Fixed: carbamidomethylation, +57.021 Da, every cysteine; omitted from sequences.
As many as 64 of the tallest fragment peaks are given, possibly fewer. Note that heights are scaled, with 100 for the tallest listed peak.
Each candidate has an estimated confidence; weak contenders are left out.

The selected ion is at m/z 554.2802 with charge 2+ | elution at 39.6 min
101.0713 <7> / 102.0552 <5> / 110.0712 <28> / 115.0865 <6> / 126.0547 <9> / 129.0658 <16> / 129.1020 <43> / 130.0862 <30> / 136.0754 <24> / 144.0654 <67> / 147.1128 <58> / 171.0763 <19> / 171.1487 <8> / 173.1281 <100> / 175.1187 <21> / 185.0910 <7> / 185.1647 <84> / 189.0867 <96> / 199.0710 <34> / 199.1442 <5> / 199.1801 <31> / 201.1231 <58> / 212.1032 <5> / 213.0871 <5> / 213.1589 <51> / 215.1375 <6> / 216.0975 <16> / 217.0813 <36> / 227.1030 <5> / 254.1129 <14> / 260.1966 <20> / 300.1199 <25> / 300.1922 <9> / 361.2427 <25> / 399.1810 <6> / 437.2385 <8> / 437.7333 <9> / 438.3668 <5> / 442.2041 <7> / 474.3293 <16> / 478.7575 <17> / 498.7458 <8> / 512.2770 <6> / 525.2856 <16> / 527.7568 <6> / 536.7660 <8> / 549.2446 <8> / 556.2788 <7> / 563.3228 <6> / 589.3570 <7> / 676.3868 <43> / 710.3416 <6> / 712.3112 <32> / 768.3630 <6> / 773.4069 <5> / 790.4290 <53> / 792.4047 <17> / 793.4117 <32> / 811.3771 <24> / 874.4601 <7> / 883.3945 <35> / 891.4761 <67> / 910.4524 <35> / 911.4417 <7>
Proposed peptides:
#1 DTTNSDLTIK 99%
Modifications: none
Formula: C45H78N12O20
Precursor mass error: +0.3 ppm
Backbone bonds with an ion: 8 of 9
Annotated peaks: 147.11: y1; 260.20: y2; 361.24: y3; 474.33: y4; 589.36: y5; 676.39: y6; 790.43: y7; 891.48: y8; 217.08: b2; 129.10: y1-H2O; 130.09: y1-NH3; 773.41: y7-NH3; 437.24: y8-H2O++; 437.73: y8-NH3++; 199.07: b2-H2O; 300.12: b3-H2O; 189.09: a2

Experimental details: Protein cleavage by trypsin. Instrument: Q Exactive HF (fragmentation by HCD).